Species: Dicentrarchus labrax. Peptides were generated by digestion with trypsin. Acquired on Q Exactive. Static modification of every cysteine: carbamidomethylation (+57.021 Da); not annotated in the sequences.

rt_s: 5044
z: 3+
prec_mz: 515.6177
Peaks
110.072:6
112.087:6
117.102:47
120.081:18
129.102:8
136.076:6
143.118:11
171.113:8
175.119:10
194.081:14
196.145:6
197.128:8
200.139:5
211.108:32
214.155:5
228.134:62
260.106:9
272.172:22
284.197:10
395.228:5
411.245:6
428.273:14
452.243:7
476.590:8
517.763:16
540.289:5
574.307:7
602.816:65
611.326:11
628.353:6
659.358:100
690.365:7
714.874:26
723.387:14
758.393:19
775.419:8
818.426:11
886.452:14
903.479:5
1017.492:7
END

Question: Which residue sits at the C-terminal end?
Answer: Arginine, symbol R.

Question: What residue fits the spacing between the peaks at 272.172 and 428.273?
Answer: The match is arginine (R): gap 156.101, residue mass 156.101.

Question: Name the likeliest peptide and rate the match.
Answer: VQIGLMQFAERPR
ID confidence: 0.99
Close rivals: none found

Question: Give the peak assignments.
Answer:
m/z 112.087: immonium R-NH3
m/z 120.081: immonium F
m/z 143.118: internal-IG-CO
m/z 171.113: internal-IG
m/z 175.119: y1
m/z 200.139: a2
m/z 211.108: b2-NH3
m/z 228.134: b2
m/z 260.106: internal-MQ
m/z 272.172: y2
m/z 284.197: internal-IGL
m/z 411.245: y3-NH3
m/z 428.273: y3
m/z 452.243: y7 2+
m/z 517.763: y8 2+
m/z 540.289: y4-NH3
m/z 574.307: y9 2+
m/z 602.816: y10 2+
m/z 611.326: y5-NH3
m/z 628.353: y5
m/z 659.358: y11 2+
m/z 714.874: y12-NH3 2+
m/z 723.387: y12 2+
m/z 758.393: y6-NH3
m/z 775.419: y6
m/z 886.452: y7-NH3
m/z 903.479: y7
m/z 1017.492: y8-NH3

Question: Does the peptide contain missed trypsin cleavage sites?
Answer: No missed cleavages.

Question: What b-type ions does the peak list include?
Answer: b2.

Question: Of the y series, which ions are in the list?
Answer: y1, y2, y3, y5, y6, y7, y8, y9, y10, y11 and y12.

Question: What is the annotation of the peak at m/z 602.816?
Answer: The ion at m/z 602.816 is y10 2+, corresponding to the last 10 residues (GLMQFAERPR), charge 2+.